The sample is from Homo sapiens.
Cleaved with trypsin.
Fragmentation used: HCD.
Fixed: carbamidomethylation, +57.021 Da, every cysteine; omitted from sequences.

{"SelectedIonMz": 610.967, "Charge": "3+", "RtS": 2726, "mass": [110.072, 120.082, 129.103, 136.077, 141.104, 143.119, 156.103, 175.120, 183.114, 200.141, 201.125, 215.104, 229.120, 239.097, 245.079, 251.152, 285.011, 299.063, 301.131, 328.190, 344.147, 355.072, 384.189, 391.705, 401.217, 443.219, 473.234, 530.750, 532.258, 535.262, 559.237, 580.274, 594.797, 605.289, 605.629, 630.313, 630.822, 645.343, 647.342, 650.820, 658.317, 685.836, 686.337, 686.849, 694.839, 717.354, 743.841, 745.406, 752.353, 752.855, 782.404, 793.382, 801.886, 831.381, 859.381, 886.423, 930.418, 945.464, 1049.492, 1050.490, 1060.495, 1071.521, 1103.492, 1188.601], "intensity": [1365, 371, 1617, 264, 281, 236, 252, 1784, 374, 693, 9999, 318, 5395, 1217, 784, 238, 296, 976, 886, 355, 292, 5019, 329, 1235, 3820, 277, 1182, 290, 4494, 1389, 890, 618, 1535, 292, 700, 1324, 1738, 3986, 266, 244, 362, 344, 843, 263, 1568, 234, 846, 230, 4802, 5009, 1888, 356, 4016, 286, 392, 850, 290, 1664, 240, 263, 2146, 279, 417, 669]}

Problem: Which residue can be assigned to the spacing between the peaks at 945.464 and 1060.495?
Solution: The residue matching the gap of 115.031 is aspartate (D), residue mass 115.027.

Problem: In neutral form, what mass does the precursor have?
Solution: Subtract 1.00728 from the m/z and multiply the result by 3: 1829.879 Da.

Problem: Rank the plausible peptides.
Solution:
  DLVDEAKDYHLMPER - almost certain, 99%

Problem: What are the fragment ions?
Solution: 110.072 H immonium; 136.077 Y immonium; 175.120 y1+; 200.141 internal AK; 201.125 a2+; 215.104 internal VD; 229.120 b2+; 245.079 internal DE; 251.152 internal HL; 301.131 internal YH; 328.190 b3+; 344.147 internal VDE; 384.189 y3-NH3+; 391.705 y6++; 401.217 y3+; 443.219 b4+; 473.234 y7++; 530.750 y8++; 532.258 y4+; 594.797 y9++; 605.289 prec-NH3+++; 630.313 y10++; 645.343 y5+; 685.836 y11-H2O++; 694.839 y11++; 743.841 y12-NH3++; 752.353 y12++; 752.855 y12++ iso1; 782.404 y6+; 793.382 y13-NH3++; 801.886 y13++; 886.423 b8+; 945.464 y7+; 1049.492 b9+; 1050.490 b9+ iso1; 1060.495 y8+; 1188.601 y9+

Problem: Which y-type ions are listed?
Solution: y1, y3, y4, y5, y6, y7, y8, y9, y10, y11, y12 and y13.

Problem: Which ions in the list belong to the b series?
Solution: b2, b3, b4, b8 and b9.

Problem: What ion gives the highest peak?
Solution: The signal at m/z 201.125 is annotated a2+: the first 2 residues (DL), charge 1+, minus CO.